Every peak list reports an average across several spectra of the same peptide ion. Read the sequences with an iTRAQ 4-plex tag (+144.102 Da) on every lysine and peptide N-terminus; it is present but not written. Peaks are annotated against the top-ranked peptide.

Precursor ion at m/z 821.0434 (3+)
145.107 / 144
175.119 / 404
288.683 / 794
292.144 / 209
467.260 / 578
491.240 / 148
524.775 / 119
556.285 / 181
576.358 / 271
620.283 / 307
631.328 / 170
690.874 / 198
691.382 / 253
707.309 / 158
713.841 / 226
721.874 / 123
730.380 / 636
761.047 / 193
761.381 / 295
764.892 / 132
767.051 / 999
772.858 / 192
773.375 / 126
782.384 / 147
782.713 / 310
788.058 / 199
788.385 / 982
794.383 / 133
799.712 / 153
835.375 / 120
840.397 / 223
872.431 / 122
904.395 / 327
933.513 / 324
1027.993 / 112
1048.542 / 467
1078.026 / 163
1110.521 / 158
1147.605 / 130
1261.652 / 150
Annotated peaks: prec-98^3 788.385, y3^2 288.683, y11^2 730.380, y6^2 467.260, y7 1048.542, y1 175.119, b7-98 904.395, y6 933.513, b4 620.283, y3 576.358, y4 691.382, b1 292.144, b4-64 556.285, y9^2 631.328, b5 707.309, prec-64^3 799.712, y9 1261.652, b3 491.240, intact tag 145.107, y12-98^2 764.892, y8 1147.605, y14-98^2 872.431, b6 835.375, y7^2 524.775
Potential peptides:
#1 M(+15.99)QAESQS(+79.97)PTNVDLEDKER	98%
Modifications: oxidation on M1 and phosphorylation on S7
Elemental formula: C91[13C]6H162N27[15N]2O41PS
Intensity explained: 66%
Organism: Mus musculus
Order not fixed by the main ion series: Q2-A3, P8-T9, L13-E14, K16-E17

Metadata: The biological material was derived from Mus musculus. Fragmentation by HCD.